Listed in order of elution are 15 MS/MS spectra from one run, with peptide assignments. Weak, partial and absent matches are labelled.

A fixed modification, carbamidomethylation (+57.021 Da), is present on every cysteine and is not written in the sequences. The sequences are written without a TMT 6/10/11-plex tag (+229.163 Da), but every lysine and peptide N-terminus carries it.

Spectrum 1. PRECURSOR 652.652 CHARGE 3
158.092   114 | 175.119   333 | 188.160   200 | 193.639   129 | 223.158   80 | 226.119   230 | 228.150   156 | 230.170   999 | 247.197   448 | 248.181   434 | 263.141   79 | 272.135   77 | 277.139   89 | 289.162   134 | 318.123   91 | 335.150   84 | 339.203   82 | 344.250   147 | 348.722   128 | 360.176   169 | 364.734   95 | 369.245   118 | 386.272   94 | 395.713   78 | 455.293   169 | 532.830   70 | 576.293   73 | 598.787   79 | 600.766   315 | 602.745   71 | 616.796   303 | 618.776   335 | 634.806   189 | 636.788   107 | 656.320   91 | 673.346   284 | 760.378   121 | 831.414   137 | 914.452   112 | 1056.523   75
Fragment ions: 158.092 y1-17, 175.119 y1, 193.639 b1^2, 230.170 whole tag, 272.135 y2-17, 289.162 y2, 348.722 b4-98^2, 386.272 b1
Leading candidate: RLQS(ph)IGTENTEENR - likely; or RLQSIGTENT(ph)EENR - long shot

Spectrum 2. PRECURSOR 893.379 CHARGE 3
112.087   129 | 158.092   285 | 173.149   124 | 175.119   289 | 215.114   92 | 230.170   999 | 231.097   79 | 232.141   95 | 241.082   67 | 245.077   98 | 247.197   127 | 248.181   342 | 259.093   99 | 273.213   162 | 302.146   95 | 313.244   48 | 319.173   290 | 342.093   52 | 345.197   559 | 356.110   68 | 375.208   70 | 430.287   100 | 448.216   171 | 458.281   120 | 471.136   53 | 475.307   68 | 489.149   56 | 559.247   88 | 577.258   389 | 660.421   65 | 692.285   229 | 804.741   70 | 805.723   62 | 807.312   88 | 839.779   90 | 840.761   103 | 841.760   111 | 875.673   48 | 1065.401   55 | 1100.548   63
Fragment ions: 112.087 imm R-17, 158.092 y1-17, 175.119 y1, 215.114 y2-17, 230.170 whole tag, 231.097 internal-EE-28, 232.141 y2, 241.082 internal-EE-18, 245.077 internal-DE, 259.093 internal-EE, 302.146 y3-17, 319.173 y3, 345.197 b1, 430.287 a2, 448.216 y4, 458.281 b2, 489.149 internal-EEDD, 559.247 y5-18, 577.258 y5, 692.285 y6, 807.312 y7, 1065.401 y9
Leading candidate: DIKEES(ph)DEEEEDDEESGR - near certain

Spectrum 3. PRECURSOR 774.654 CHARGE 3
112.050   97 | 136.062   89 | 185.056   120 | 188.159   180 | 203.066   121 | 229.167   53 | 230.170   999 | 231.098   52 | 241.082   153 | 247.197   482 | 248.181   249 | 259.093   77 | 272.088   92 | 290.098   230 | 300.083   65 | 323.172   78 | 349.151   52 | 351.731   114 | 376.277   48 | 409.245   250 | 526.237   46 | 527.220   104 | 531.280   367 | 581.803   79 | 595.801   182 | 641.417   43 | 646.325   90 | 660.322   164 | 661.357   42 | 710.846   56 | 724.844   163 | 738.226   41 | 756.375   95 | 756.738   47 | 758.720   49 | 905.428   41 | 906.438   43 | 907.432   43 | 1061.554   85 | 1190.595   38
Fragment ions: 203.066 y2-18, 230.170 whole tag, 290.098 y3-98, 351.731 b2^2, 409.245 b3^2, 531.280 b5^2, 595.801 b6^2, 660.322 b7^2, 724.844 b8^2, 1061.554 b5, 1190.595 b6
Leading candidate: KDDEDEEEEEEVS(ph)DS - very likely; or KDDEDEEEEEEVSDS(ph) - long shot

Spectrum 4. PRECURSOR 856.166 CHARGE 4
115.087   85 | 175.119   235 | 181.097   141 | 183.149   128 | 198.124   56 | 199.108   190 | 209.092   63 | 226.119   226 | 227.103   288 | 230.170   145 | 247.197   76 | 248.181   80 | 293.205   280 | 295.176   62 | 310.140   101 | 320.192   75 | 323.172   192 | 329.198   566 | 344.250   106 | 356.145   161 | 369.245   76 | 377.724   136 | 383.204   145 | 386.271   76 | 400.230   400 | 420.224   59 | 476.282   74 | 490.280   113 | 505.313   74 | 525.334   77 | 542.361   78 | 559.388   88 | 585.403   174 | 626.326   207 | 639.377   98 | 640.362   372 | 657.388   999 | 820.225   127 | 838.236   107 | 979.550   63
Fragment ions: 175.119 y1, 198.124 internal-PQ-28, 199.108 internal-PE-28, 209.092 internal-PE-18, 226.119 internal-PQ, 227.103 internal-PE, 230.170 whole tag, 310.140 internal-DPP, 320.192 b4-18^2, 323.172 internal-PPQ, 329.198 b4^2, 356.145 internal-PEE, 377.724 b5^2, 383.204 y3-17, 386.271 b1, 400.230 y3, 420.224 internal-PPQP, 490.280 b7^2, 525.334 b3-17, 542.361 b3, 626.326 y5, 639.377 b4-18, 640.362 b4-17, 657.388 b4, 979.550 b7
Leading candidate: RVGDPPQPLPEEPM(ox)EVQGAERAS(ph)PEPQR - very likely

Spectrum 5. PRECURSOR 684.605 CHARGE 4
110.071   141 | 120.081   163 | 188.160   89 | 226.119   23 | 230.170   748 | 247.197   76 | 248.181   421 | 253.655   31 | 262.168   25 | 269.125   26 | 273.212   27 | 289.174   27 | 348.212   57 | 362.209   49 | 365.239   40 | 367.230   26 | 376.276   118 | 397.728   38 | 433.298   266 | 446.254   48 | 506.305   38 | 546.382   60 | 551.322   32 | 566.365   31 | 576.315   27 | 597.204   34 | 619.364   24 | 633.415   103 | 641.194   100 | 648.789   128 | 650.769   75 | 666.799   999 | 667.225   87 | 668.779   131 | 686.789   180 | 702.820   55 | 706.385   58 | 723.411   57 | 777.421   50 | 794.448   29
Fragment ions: 110.071 imm H, 120.081 imm F, 230.170 whole tag, 253.655 b2-17^2, 262.168 b2^2, 289.174 b3-17^2, 362.209 b4^2, 367.230 b1, 376.276 y1, 397.728 b5^2, 433.298 y2, 446.254 b6^2, 506.305 b2-17, 546.382 y3, 551.322 b8^2, 633.415 y4, 666.799 y10-17^2, 706.385 b4-17, 723.411 b4, 777.421 b5-17, 794.448 b5
Leading candidate: HRAEAPPLEREDS(ph)GTFSLGK - likely; or HRAEAPPLEREDSGT(ph)FSLGK - long shot

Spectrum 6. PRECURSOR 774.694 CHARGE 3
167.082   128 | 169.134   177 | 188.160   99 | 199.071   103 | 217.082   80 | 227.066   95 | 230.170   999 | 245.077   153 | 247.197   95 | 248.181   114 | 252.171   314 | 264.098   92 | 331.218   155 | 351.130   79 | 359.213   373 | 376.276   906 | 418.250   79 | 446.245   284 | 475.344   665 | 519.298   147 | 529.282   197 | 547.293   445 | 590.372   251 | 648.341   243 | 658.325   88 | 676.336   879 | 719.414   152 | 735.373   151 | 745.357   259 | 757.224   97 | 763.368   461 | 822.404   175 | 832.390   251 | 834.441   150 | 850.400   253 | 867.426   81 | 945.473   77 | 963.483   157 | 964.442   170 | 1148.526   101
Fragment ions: 199.071 internal-ES-18, 217.082 internal-ES, 227.066 internal-ED-18, 230.170 whole tag, 245.077 internal-ED, 331.218 a1, 359.213 b1, 376.276 y1, 418.250 a2, 446.245 b2, 475.344 y2, 519.298 a3, 529.282 b3-18, 547.293 b3, 590.372 y3, 648.341 a4, 658.325 b4-18, 676.336 b4, 719.414 y4, 735.373 a5, 745.357 b5-18, 763.368 b5, 822.404 a6, 832.390 b6-18, 834.441 y5, 850.400 b6, 945.473 y6-18, 963.483 y6, 964.442 b7, 1148.526 b9-98
Leading candidate: ESTESSNT(ph)TIEDEDVK - toss-up; or ESTESSNTT(ph)IEDEDVK - toss-up

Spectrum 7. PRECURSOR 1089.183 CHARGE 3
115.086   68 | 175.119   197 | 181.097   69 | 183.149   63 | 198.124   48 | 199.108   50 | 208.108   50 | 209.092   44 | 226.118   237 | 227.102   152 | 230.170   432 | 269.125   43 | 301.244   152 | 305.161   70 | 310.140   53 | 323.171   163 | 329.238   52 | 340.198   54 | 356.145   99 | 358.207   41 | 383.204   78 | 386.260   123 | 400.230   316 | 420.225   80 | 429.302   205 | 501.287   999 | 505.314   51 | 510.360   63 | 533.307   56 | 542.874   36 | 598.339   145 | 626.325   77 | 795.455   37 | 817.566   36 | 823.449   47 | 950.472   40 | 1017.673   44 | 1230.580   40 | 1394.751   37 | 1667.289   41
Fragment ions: 175.119 y1, 198.124 internal-PQ-28, 199.108 internal-PE-28, 209.092 internal-PE-18, 226.118 internal-PQ, 227.102 internal-PE, 230.170 whole tag, 301.244 a1, 310.140 internal-DPP, 323.171 internal-PPQ, 329.238 b1, 356.145 internal-PEE, 383.204 y3-17, 386.260 b2, 400.230 y3, 420.225 internal-PPQP, 501.287 b3, 533.307 internal-PPQPL, 598.339 b4, 626.325 y5, 795.455 a6, 823.449 b6
Leading candidate: VGDPPQPLPEEPM(ox)EVQGAERAS(ph)PEPQR - very likely

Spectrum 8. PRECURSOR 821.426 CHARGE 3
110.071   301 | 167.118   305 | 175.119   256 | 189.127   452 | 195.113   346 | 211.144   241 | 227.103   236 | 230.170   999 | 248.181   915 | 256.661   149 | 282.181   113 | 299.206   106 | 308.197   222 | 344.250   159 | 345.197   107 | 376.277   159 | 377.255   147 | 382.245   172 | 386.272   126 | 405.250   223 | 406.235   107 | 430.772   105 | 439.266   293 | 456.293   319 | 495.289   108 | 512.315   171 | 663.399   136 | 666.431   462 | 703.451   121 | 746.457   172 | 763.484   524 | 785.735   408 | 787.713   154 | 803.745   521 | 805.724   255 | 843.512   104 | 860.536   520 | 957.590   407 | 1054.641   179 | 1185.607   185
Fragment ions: 175.119 y1, 230.170 whole tag, 256.661 b3-98^2, 282.181 internal-PLA, 308.197 internal-PPL, 382.245 y7^2, 386.272 b1, 405.250 internal-PPPL, 406.235 b6-98^2, 430.772 y8^2, 439.266 y4-17, 456.293 y4, 512.315 b3-98, 666.431 y6, 746.457 y7-17, 763.484 y7, 843.512 y8-17, 860.536 y8, 957.590 y9, 1054.641 y10
Leading candidate: RGS(ph)LGEEGSEPPPPPPLPLAR - near certain

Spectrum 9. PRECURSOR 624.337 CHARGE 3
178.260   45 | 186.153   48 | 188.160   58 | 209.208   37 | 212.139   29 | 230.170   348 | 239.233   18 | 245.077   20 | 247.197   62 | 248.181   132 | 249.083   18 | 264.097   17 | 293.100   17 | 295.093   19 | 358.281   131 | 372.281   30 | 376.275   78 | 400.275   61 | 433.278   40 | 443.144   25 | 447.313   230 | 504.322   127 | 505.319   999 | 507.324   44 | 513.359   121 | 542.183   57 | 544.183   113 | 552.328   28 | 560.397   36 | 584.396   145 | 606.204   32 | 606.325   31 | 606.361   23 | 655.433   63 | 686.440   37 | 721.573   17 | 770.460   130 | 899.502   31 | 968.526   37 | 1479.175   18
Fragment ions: 230.170 whole tag, 372.281 a2, 376.275 y1, 400.275 b2, 447.313 y2, 513.359 b3, 560.397 y3, 584.396 b4, 655.433 b5, 686.440 y5-98, 770.460 b6, 899.502 b7, 968.526 b8-18
Leading candidate: GILAADESTGS(ph)IAK - toss-up; or GILAADES(ph)TGSIAK - toss-up; or GILAADEST(ph)GSIAK - long shot

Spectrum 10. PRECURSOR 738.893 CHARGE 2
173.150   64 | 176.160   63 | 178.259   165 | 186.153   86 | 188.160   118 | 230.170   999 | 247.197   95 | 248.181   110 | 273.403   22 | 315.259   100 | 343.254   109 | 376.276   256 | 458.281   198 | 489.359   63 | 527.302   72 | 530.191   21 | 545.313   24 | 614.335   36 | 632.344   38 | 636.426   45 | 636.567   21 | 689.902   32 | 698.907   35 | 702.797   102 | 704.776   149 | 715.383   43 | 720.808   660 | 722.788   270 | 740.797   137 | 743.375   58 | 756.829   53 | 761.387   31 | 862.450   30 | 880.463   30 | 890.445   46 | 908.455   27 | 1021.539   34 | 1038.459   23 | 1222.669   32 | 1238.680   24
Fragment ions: 230.170 whole tag, 315.259 a1, 343.254 b1, 376.276 y1, 458.281 b2, 489.359 y2, 527.302 b3-18, 545.313 b3, 614.335 b4-98, 636.426 y3, 689.902 precursor-98^2, 743.375 b5-98, 890.445 b6-98
Leading candidate: LDSS(ph)EFLK - likely; or LDS(ph)SEFLK - long shot

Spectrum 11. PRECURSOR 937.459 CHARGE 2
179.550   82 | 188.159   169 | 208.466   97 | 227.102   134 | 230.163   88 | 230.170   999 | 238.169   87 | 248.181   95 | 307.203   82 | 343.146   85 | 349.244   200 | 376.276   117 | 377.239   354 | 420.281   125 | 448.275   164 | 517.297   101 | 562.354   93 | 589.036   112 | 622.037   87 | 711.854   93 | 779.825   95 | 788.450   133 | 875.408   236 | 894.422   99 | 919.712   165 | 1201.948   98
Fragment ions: 230.170 whole tag, 349.244 a1, 376.276 y1, 377.239 b1, 420.281 a2, 448.275 b2, 517.297 b3-98, 562.354 y2, 788.450 y4, 875.408 b6-98
Leading candidate: FAS(ph)ENDLPEWK - very likely

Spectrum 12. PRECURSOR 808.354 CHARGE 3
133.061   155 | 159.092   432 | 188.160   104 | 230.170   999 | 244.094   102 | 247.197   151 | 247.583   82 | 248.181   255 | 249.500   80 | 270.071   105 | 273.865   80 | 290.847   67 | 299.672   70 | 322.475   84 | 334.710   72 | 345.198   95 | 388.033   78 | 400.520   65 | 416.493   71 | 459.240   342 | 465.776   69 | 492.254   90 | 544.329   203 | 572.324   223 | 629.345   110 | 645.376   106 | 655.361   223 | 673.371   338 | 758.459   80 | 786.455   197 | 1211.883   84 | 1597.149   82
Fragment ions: 133.061 y1, 159.092 imm W, 230.170 whole tag, 244.094 internal-DQ, 345.198 b1, 459.240 b2, 544.329 a3, 572.324 b3, 645.376 a4, 655.361 b4-18, 673.371 b4, 758.459 a5, 786.455 b5
Leading candidate: DNLTLWTSDQQDDDGGEGNN - very likely

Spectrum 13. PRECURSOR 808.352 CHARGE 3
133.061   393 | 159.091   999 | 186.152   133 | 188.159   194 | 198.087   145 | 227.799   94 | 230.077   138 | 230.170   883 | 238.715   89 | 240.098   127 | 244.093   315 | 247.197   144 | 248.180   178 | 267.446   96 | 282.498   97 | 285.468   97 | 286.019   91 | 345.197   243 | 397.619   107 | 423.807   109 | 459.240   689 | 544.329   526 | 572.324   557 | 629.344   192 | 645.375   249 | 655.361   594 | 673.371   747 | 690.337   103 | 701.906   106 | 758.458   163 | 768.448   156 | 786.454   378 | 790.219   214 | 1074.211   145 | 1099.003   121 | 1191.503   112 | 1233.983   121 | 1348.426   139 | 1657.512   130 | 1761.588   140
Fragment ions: 133.061 y1, 159.091 imm W, 230.077 y2-17, 230.170 whole tag, 244.093 internal-DQ, 345.197 b1, 459.240 b2, 544.329 a3, 572.324 b3, 645.375 a4, 655.361 b4-18, 673.371 b4, 758.458 a5, 768.448 b5-18, 786.454 b5
Leading candidate: DNLTLWTSDQQDDDGGEGNN - very likely

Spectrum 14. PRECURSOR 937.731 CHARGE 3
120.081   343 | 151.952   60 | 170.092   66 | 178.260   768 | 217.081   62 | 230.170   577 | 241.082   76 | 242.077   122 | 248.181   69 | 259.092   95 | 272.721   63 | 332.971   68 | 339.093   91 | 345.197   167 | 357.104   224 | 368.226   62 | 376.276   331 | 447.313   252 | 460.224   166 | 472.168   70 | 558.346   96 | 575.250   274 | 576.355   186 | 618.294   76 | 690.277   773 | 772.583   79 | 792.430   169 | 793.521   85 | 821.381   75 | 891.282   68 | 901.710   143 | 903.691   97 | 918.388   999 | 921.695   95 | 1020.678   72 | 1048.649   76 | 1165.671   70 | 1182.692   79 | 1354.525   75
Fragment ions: 120.081 imm F, 217.081 internal-ES, 230.170 whole tag, 241.082 internal-EE-18, 259.092 internal-EE, 345.197 b1, 376.276 y1, 447.313 y2, 460.224 b2, 558.346 y3-18, 575.250 b3, 576.355 y3, 690.277 b4, 792.430 y5, 918.388 b6
Leading candidate: DDDDIDLFGS(ph)DDEEESEEAK - very likely

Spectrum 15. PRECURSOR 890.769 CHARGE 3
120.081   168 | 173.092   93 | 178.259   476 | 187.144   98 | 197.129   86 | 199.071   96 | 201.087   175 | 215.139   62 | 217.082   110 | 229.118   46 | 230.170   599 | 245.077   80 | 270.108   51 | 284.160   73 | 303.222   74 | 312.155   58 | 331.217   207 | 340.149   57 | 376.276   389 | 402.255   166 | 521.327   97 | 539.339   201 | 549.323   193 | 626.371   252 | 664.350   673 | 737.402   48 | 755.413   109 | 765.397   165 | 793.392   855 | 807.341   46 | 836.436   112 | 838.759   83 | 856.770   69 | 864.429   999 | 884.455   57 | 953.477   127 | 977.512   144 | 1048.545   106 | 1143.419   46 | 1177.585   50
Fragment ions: 120.081 imm F, 173.092 internal-EA-28, 187.144 internal-TL-28, 197.129 internal-TL-18, 199.071 internal-DT-18, 201.087 internal-EA, 215.139 internal-TL, 217.082 internal-DT, 229.118 internal-LD, 230.170 whole tag, 245.077 internal-DE, 303.222 a1, 331.217 b1, 376.276 y1, 402.255 b2, 521.327 a3, 539.339 y2, 549.323 b3, 626.371 y3, 664.350 b4, 737.402 y4-18, 755.413 y4, 765.397 a5, 793.392 b5, 836.436 a6, 864.429 b6, 884.455 y5, 953.477 y6-98, 977.512 b7, 1048.545 b8, 1177.585 b9
Leading candidate: TAFDEAIAELDTLS(ph)EESYK - very likely; or TAFDEAIAELDT(ph)LSEESYK - long shot

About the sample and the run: The biological source of the sample is Homo sapiens. The proteins had been digested by trypsin. The peptide ions were fragmented by HCD; the mass spectrometer was Orbitrap Fusion Lumos.